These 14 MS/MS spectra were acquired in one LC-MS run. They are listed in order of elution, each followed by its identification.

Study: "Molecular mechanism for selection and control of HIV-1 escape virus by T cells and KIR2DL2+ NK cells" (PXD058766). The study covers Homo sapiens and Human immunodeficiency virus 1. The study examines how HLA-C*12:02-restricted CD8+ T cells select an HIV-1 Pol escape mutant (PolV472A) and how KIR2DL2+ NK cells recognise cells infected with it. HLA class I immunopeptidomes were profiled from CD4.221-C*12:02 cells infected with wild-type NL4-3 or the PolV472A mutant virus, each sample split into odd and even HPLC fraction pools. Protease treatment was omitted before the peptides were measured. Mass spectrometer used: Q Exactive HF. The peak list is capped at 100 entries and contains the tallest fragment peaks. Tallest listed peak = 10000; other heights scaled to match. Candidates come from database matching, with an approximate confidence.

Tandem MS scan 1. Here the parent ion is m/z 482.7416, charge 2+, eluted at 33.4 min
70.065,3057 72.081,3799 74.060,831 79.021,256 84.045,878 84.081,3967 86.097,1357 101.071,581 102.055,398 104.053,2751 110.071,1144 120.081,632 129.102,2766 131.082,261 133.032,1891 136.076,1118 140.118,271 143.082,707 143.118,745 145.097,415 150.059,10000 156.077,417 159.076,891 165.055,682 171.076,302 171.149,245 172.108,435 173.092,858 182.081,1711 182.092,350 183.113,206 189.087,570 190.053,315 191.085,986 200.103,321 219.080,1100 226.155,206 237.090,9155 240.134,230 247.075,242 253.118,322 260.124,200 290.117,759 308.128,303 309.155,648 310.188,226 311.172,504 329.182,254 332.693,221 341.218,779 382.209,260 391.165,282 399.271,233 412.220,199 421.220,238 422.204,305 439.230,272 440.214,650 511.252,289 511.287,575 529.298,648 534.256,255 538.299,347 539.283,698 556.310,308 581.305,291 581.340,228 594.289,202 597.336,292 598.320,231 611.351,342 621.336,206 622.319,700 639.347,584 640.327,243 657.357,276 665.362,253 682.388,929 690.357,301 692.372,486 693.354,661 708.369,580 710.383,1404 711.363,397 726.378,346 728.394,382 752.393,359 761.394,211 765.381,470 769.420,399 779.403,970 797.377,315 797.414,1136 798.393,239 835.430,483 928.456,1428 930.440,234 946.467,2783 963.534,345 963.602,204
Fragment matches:
* 72.081 = imm. V
* 74.060 = imm. T
* 84.045 = imm. E-H2O
* 84.081 = imm. K-NH3
* 101.071 = a1
* 102.055 = imm. E
* 104.053 = imm. M
* 131.082 = internal AS-CO
* 145.097 = internal TA-CO
* 150.059 = y1
* 159.076 = internal AS
* 172.108 = a2
* 173.092 = internal TA
* 182.092 = b2-H2O
* 200.103 = b2
* 219.080 = y2-H2O
* 237.090 = y2
* 260.124 = internal TAS
* 290.117 = y3-H2O
* 308.128 = y3
* 310.188 = b3-H2O
* 311.172 = b3-NH3
* 329.182 = b6++
* 391.165 = y4-H2O
* 439.230 = b4-H2O
* 440.214 = b4-NH3
* 538.299 = b5-H2O
* 539.283 = b5-NH3
* 556.310 = b5
* 639.347 = b6-H2O
* 640.327 = b6-NH3
* 657.357 = b6
* 710.383 = b7-H2O
* 711.363 = b7-NH3
* 728.394 = b7
* 765.381 = y7
* 797.414 = b8-H2O
* 798.393 = b8-NH3
Suggested sequence: QAKEVTASM - 99%
Error: -0.9 ppm

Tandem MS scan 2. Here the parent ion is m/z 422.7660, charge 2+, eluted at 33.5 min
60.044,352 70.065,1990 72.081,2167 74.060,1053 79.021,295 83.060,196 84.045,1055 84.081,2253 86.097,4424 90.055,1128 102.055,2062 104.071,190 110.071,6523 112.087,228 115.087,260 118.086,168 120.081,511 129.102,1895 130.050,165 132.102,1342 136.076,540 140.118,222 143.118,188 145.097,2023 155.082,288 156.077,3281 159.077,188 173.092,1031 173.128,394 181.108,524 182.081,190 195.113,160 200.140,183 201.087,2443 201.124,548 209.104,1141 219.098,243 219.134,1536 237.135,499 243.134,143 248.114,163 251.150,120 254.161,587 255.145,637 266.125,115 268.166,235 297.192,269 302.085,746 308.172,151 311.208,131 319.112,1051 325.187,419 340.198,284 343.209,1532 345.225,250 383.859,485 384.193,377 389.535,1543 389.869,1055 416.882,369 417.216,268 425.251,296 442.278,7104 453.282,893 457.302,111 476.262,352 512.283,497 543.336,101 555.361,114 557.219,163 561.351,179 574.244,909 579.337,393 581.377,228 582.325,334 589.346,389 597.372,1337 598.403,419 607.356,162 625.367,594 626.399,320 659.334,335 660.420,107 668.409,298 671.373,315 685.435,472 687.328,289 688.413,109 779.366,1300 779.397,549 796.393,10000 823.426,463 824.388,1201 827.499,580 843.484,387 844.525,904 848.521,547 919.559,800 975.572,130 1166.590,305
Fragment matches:
* 60.044 = imm. S
* 84.081 = imm. K-NH3
* 86.097 = imm. L/I
* 132.102 = y1
* 200.140 = b2
* 201.124 = y2-H2O
* 219.134 = y2
* 311.208 = b3-NH3
* 425.251 = b5-NH3
* 442.278 = b5
* 555.361 = b6
* 598.403 = a7
* 626.399 = b7
* 844.525 = prec
Suggested sequence: KAKGGLASL - 98%
Error: -0.4 ppm
Probable second peptide in the scan: HAGPIIVH, 2+, precursor 422.24. Ions: y1 156.077, b2 209.104, y2 255.145, b3 266.125, b5 476.262, b6 589.346, b7 688.413

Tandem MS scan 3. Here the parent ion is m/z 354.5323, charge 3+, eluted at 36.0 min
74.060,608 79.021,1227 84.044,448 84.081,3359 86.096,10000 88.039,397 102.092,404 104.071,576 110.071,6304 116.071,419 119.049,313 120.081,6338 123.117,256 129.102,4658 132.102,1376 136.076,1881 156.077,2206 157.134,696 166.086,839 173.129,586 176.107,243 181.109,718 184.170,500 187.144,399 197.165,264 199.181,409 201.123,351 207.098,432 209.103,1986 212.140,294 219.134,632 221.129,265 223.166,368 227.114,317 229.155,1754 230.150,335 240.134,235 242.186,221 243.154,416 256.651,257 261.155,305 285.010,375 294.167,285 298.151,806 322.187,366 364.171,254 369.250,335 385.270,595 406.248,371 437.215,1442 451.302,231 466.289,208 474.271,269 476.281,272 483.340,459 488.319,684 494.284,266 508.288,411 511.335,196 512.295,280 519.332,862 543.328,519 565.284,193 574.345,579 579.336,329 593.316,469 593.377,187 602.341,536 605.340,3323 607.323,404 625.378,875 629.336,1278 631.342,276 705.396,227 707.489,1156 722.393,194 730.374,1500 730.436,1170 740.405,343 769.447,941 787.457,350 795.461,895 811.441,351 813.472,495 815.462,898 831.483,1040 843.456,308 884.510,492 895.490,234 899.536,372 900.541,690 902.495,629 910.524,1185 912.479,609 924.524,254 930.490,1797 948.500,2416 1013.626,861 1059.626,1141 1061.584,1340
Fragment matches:
* 86.096 = imm. L/I
* 88.039 = imm. D
* 110.071 = imm. H
* 132.102 = y1
* 181.109 = a2
* 201.123 = y2-H2O
* 209.103 = b2
* 219.134 = y2
* 322.187 = b3
* 437.215 = b4
* 488.319 = y4
* 494.284 = internal HRLS
* 625.378 = y5
* 722.393 = y6-H2O
* 730.374 = b6
* 740.405 = y6
* 815.462 = a7
* 843.456 = b7
* 902.495 = a8
* 912.479 = b8-H2O
* 924.524 = y8
* 930.490 = b8
* 1061.584 = prec
Suggested sequence: HAIDHRLSI - 99%
Error: -2.5 ppm

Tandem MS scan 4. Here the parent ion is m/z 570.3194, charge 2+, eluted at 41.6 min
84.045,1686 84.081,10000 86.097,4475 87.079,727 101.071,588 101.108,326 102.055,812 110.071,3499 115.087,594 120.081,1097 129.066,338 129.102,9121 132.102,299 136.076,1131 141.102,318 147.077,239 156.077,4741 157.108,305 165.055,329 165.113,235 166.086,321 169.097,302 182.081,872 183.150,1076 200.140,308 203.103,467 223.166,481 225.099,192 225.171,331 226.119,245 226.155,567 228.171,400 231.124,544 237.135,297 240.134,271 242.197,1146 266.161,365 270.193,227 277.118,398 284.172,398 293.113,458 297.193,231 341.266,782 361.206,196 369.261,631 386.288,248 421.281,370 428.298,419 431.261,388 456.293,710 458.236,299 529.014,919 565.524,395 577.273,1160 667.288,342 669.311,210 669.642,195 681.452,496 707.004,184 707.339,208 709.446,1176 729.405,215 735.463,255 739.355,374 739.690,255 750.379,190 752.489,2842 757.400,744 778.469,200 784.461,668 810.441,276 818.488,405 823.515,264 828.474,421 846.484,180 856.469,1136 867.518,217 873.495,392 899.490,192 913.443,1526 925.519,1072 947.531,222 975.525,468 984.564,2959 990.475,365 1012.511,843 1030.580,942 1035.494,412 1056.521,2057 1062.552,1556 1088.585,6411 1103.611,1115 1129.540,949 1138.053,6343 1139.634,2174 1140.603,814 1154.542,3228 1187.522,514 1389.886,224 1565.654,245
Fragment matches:
* 84.081 = imm. K-NH3
* 86.097 = imm. L/I
* 101.108 = imm. K
* 110.071 = imm. H
* 156.077 = y1
* 169.097 = b2-H2O
* 266.161 = y2-H2O
* 284.172 = y2
* 458.236 = b4
* 729.405 = a6
* 757.400 = b6
* 828.474 = a7
* 856.469 = b7
* 984.564 = b8
* 1139.634 = prec
Suggested sequence: SVRDWIVKH - 90%
Error: -0.4 ppm

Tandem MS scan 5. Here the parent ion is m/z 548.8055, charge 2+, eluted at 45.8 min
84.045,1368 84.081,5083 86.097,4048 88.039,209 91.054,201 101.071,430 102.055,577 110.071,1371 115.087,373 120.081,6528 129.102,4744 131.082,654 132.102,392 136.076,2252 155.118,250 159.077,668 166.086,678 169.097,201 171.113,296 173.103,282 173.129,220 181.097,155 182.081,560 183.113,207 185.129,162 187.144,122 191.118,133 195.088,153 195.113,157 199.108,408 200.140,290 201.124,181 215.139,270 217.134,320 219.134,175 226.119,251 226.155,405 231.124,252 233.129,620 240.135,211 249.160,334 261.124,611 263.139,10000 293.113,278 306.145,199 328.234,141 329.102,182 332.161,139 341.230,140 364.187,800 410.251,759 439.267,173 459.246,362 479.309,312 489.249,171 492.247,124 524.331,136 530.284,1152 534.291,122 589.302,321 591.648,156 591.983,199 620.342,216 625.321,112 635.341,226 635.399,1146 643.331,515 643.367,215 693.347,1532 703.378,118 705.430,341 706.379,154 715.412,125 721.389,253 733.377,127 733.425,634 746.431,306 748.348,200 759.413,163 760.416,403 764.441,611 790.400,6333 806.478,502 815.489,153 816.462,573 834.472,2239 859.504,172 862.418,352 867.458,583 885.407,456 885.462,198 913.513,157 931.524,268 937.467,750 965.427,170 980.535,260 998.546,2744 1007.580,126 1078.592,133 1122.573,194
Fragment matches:
* 84.045 = imm. E-H2O
* 84.081 = imm. K-NH3
* 86.097 = imm. L/I
* 102.055 = imm. E
* 120.081 = imm. F
* 136.076 = imm. Y
* 166.086 = y1
* 183.113 = b2-NH3
* 200.140 = b2
* 263.139 = y2
* 328.234 = b3
* 364.187 = y3
* 439.267 = b4-H2O
* 492.247 = internal AKEY
* 534.291 = internal KEYI
* 620.342 = b5
* 705.430 = a6
* 715.412 = b6-H2O
* 733.425 = b6
* 806.478 = a7
* 816.462 = b7-H2O
* 834.472 = b7
* 913.513 = b8-H2O
* 931.524 = b8
Suggested sequence: KAKEYITPF - 99%
Error: +0.0 ppm

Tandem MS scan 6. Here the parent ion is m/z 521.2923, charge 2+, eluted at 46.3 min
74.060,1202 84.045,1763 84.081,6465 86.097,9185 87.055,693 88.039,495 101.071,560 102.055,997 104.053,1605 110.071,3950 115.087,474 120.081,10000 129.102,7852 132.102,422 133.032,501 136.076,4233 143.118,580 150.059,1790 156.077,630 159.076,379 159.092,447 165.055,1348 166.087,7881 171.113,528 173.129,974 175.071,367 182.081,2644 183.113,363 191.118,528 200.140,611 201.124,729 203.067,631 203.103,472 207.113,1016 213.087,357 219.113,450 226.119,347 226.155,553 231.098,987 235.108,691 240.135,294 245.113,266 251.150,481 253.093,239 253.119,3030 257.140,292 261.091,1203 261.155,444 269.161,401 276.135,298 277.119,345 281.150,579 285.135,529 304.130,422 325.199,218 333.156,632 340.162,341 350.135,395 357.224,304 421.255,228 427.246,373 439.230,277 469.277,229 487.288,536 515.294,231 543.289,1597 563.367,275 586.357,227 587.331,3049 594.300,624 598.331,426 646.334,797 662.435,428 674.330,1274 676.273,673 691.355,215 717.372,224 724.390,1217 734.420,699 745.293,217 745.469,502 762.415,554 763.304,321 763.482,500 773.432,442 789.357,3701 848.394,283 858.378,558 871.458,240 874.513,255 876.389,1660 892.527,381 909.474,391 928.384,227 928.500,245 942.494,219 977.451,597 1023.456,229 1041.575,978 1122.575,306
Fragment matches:
* 74.060 = imm. T
* 84.045 = imm. E-H2O
* 84.081 = imm. K-NH3
* 86.097 = imm. L/I
* 102.055 = imm. E
* 104.053 = imm. M
* 110.071 = imm. H
* 150.059 = y1
* 261.091 = y2-H2O
* 563.367 = b5
* 662.435 = b6
* 745.469 = b7-H2O
* 763.482 = b7
* 874.513 = b8-H2O
* 892.527 = b8
* 1041.575 = prec
Suggested sequence: KIHLAVTEM - 98%
Error: +1.1 ppm

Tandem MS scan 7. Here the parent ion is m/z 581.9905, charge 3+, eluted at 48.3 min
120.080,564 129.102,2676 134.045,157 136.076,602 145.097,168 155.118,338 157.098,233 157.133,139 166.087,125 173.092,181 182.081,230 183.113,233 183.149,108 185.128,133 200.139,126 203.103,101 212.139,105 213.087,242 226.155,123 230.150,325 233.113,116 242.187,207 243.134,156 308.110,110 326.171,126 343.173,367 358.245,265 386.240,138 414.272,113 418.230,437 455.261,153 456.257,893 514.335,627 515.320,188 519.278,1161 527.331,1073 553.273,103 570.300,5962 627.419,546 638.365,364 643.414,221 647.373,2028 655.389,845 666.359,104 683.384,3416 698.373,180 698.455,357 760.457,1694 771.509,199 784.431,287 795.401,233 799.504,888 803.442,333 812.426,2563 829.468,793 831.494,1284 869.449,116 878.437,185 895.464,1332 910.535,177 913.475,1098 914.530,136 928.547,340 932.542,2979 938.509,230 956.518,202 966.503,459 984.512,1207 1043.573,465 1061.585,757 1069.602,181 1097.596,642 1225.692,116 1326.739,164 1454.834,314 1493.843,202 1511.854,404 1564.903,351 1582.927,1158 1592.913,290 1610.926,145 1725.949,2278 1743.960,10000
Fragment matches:
* 129.102 = internal GV-CO
* 134.045 = y1
* 145.097 = internal TA-CO
* 157.098 = internal GV
* 157.133 = internal AL-CO
* 173.092 = internal TA
* 185.128 = internal AL
* 212.139 = internal KT-H2O
* 230.150 = internal KT
* 233.113 = y2
* 242.187 = internal IK
* 243.134 = internal IE
* 343.173 = b3
* 358.245 = internal KTK
* 386.240 = internal TKGV
* 414.272 = internal TAIK
* 418.230 = y4
* 456.257 = b4
* 519.278 = y5
* 553.273 = b5-NH3
* 570.300 = b5
* 647.373 = y6
* 655.389 = a6
* 666.359 = b6-NH3
* 683.384 = b6
* 760.457 = y7
* 784.431 = a7
* 795.401 = b7-NH3
* 812.426 = b7
* 831.494 = y8
* 895.464 = b8-H2O
* 913.475 = b8
* 914.530 = y9-H2O
* 932.542 = y9
* 956.518 = a9
* 966.503 = b9-H2O
* 984.512 = b9
* 1043.573 = y10-H2O
* 1061.585 = y10
* 1069.602 = a10
* 1097.596 = b10
* 1225.692 = b11
* 1326.739 = b12
* 1454.834 = b13
* 1493.843 = b14-H2O
* 1511.854 = b14
* 1582.927 = a15
* 1592.913 = b15-H2O
* 1610.926 = b15
* 1743.960 = prec
Suggested sequence: RDALNIETAIKTKGVD - 99%
Error: -1.7 ppm

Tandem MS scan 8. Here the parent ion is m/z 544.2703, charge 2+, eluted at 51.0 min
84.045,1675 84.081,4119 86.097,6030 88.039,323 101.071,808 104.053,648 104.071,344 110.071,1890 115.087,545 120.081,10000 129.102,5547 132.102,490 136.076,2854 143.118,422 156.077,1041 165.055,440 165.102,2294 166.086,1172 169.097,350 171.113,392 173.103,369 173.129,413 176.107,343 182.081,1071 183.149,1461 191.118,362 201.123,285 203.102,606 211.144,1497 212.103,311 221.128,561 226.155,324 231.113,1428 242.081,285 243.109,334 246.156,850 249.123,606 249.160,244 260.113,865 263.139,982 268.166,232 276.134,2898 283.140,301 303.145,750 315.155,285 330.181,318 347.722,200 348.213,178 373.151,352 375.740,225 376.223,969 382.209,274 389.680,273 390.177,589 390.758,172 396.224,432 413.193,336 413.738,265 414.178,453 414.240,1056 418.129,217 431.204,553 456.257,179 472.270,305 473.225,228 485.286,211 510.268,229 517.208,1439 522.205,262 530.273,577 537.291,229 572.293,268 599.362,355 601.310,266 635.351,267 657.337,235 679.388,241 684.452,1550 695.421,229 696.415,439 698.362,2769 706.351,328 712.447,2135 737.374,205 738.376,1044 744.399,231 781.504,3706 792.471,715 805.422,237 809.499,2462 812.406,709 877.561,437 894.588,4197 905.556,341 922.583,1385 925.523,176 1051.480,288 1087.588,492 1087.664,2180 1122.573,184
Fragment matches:
* 84.045 = imm. Q-NH3
* 101.071 = imm. Q
* 110.071 = imm. H
* 120.081 = imm. F
* 156.077 = y1
* 268.166 = internal PAV
* 276.134 = b2
* 283.140 = internal NPA
* 303.145 = y2
* 373.151 = b3-NH3
* 382.209 = internal NPAV
* 390.177 = b3
* 396.224 = internal PAVQ
* 413.193 = y3-H2O
* 414.178 = y3-NH3
* 431.204 = y3
* 530.273 = y4
* 601.310 = y5
* 657.337 = b6
* 698.362 = y6
* 812.406 = y7
Suggested sequence: FQNPAVQFH - 99%
Error: +1.3 ppm

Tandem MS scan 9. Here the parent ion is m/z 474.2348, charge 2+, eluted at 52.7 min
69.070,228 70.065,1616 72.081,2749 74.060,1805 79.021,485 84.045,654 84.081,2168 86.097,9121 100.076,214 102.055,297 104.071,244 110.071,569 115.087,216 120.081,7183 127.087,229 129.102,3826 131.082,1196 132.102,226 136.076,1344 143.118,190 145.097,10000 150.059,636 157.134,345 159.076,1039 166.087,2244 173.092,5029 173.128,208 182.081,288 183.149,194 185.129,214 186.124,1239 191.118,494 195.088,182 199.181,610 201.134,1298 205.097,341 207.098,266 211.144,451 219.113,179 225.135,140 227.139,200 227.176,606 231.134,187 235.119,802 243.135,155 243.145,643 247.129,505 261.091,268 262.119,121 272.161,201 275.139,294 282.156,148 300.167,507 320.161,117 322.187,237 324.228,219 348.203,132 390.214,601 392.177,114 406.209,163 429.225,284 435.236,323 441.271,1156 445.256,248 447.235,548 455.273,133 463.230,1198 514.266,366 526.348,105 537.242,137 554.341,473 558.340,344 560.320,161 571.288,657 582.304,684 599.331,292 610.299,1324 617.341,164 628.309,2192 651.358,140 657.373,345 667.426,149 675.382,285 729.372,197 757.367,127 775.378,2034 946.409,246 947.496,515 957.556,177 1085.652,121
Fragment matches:
* 74.060 = a1
* 84.081 = imm. K-NH3
* 120.081 = imm. F
* 136.076 = imm. Y
* 145.097 = a2
* 166.087 = y1
* 173.092 = b2
* 186.124 = internal GK
* 191.118 = internal AF-CO
* 205.097 = internal FG
* 219.113 = internal AF
* 243.145 = internal GGK
* 262.119 = internal FGG
* 300.167 = internal GGKG
* 320.161 = b3
* 390.214 = internal FGGK
* 406.209 = internal GKGY
* 514.266 = y4
* 571.288 = y5
* 628.309 = y6
* 775.378 = y7
Suggested sequence: TAFGGKGYF - 99%
Error: +0.2 ppm

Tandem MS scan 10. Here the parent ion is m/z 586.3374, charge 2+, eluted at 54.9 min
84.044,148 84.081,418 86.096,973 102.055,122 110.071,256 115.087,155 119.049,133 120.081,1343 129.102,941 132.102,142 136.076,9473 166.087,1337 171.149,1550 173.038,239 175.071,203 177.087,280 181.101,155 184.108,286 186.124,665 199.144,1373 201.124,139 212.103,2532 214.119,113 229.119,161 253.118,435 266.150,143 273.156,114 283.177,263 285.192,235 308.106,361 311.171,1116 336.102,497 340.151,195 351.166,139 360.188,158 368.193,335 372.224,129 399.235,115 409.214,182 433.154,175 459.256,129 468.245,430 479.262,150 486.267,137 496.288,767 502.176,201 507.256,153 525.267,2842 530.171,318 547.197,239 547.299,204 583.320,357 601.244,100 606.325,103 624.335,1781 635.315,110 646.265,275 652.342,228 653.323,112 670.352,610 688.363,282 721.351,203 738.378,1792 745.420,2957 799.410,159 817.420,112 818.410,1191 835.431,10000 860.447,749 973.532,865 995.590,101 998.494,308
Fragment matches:
* 86.096 = imm. L/I
* 171.149 = a2
* 177.087 = y2
* 199.144 = b2
* 745.420 = y7
* 860.447 = y8
* 973.532 = y9
* 995.590 = b9
Suggested sequence: VVIDPTRTISA - 90%
Error: -0.5 ppm

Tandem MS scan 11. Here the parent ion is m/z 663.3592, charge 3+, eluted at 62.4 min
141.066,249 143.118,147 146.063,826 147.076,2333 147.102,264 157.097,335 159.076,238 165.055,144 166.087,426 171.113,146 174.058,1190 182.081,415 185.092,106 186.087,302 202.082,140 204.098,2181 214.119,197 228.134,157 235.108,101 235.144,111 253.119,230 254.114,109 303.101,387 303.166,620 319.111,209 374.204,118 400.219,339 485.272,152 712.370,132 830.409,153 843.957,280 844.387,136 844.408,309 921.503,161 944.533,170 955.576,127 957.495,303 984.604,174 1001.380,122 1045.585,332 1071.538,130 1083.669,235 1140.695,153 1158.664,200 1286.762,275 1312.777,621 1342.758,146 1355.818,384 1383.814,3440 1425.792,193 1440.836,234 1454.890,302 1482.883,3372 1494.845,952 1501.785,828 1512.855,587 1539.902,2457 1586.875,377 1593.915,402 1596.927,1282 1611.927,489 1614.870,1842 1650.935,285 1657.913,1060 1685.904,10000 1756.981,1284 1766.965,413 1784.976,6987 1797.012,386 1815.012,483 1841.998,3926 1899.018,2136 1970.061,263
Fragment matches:
* 141.066 = internal TG-H2O
* 143.118 = internal AV-CO
* 146.063 = a1
* 147.076 = y2
* 157.097 = internal VG
* 159.076 = internal TG
* 171.113 = internal AV
* 174.058 = b1
* 185.092 = internal PS
* 186.087 = y3-H2O
* 204.098 = y3
* 214.119 = internal VGG
* 228.134 = internal AVG
* 303.101 = b2
* 303.166 = y4
* 374.204 = y5
* 400.219 = internal PSSK
* 830.409 = b7
* 921.503 = b17++
* 944.533 = y10
* 1045.585 = y11
* 1158.664 = y12
* 1286.762 = y13
* 1501.785 = b13
* 1586.875 = a14
* 1614.870 = b14
* 1657.913 = a15
* 1685.904 = b15
* 1756.981 = a16
* 1766.965 = b16-H2O
* 1784.976 = b16
* 1797.012 = y18-H2O
* 1815.012 = y18
* 1841.998 = b17
* 1899.018 = b18
Suggested sequence: [Acetyl]-MEPSSKKLTGRLMLAVGGA - 99%
Error: -1.9 ppm

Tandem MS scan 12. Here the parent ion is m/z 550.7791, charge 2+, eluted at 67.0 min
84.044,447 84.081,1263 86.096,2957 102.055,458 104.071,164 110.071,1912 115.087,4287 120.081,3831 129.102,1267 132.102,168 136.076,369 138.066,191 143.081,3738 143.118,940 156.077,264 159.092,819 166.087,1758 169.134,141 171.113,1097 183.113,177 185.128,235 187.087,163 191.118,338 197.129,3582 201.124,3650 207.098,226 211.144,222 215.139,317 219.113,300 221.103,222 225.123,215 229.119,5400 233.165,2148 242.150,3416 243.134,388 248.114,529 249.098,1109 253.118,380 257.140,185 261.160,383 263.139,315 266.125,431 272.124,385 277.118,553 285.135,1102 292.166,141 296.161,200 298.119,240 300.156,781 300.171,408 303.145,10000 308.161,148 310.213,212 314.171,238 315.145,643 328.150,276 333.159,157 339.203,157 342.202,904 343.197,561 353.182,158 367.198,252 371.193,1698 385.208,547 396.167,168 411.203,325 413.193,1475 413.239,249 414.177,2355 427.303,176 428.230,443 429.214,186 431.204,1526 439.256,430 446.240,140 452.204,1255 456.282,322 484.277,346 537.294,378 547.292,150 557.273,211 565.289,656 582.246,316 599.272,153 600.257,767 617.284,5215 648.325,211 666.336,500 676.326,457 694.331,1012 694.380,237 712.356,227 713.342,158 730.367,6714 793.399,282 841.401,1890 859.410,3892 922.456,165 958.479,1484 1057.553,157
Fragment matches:
* 84.044 = imm. E-H2O
* 86.096 = imm. L/I
* 102.055 = imm. E
* 110.071 = imm. H
* 115.087 = a2
* 120.081 = imm. F
* 143.081 = b2
* 143.118 = internal AV-CO
* 159.092 = imm. W
* 166.087 = y1
* 171.113 = internal AV
* 201.124 = internal VE-CO
* 215.139 = internal EL-CO
* 225.123 = internal EL-H2O
* 229.119 = internal VE
* 242.150 = b3
* 243.134 = internal EL
* 266.125 = internal QH
* 285.135 = y2-H2O
* 300.156 = internal AVE
* 300.171 = internal LW
* 303.145 = y2
* 315.145 = internal WQ
* 342.202 = internal VEL
* 343.197 = a4
* 353.182 = b4-H2O
* 371.193 = b4
* 411.203 = internal ELW-H2O
* 413.193 = y3-H2O
* 413.239 = internal AVEL
* 414.177 = y3-NH3
* 428.230 = internal LWQ
* 429.214 = internal ELW
* 431.204 = y3
* 452.204 = internal WQH
* 456.282 = a5
* 484.277 = b5
* 557.273 = internal ELWQ
* 565.289 = internal LWQH
* 599.272 = y4-H2O
* 600.257 = y4-NH3
* 617.284 = y4
* 713.342 = y5-NH3
* 730.367 = y5
* 841.401 = y6-H2O
* 859.410 = y6
* 958.479 = y7
Suggested sequence: AAVELWQHF - 99%
Error: -1.3 ppm

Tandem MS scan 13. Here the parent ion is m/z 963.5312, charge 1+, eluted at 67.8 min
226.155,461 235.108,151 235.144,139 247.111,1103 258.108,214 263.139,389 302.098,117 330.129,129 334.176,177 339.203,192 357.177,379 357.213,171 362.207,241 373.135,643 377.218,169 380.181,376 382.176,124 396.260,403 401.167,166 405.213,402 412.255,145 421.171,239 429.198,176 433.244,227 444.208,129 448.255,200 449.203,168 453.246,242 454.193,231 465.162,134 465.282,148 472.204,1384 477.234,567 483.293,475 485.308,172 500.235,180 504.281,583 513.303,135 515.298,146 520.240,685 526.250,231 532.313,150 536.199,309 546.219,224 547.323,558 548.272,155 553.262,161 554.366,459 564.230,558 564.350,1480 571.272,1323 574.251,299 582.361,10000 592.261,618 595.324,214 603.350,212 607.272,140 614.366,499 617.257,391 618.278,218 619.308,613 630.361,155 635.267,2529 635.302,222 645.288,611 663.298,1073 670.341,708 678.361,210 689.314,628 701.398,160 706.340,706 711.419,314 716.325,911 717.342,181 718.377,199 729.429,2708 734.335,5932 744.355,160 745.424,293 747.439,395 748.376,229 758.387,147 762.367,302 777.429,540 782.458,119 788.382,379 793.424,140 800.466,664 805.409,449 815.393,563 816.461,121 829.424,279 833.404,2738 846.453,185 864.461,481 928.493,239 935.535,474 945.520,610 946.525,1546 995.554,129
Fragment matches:
* 235.108 = y2
* 334.176 = b3
* 405.213 = y4
* 630.361 = b6
* 711.419 = b7-H2O
* 729.429 = b7
* 777.429 = y7
* 846.453 = y8-H2O
* 864.461 = y8
* 945.520 = prec-H2O
* 946.525 = prec-NH3
Suggested sequence: VSFKPAVCL - 90%
Error: -2.1 ppm

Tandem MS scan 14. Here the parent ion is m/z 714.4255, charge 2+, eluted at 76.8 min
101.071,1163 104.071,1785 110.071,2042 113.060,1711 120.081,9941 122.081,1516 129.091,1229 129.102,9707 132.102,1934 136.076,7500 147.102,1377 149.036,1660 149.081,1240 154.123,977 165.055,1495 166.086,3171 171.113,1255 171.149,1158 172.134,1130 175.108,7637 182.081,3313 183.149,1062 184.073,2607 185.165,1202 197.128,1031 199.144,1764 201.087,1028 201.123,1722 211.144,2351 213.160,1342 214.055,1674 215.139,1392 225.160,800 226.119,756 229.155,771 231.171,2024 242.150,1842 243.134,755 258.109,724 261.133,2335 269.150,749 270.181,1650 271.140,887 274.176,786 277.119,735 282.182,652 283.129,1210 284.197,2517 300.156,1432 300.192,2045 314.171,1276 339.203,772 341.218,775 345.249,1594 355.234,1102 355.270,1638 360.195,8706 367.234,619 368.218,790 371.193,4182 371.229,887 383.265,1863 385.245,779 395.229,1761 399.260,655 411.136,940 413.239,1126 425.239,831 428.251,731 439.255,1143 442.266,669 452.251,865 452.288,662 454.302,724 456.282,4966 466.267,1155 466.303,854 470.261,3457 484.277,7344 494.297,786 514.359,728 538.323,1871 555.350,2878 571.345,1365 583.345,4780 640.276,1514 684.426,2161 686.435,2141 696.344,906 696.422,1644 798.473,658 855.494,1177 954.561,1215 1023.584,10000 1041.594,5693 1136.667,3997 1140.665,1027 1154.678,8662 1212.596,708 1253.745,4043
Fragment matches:
* 175.108 = y2
* 271.140 = internal NGV
* 274.176 = y3
* 282.182 = internal VSL-H2O
* 300.192 = internal VSL
* 341.218 = internal LLN
* 371.229 = b3
* 399.260 = internal VSLV
* 428.251 = b8++
* 456.282 = y5-H2O
* 555.350 = y6-H2O
* 571.345 = b5
* 684.426 = b6
* 798.473 = b7
* 855.494 = b8
* 954.561 = b9
* 1023.584 = b10-H2O
* 1041.594 = b10
* 1136.667 = b11-H2O
* 1154.678 = b11
* 1253.745 = b12
Suggested sequence: KEISLLNGVSLVVG - 99%
Error: -2.2 ppm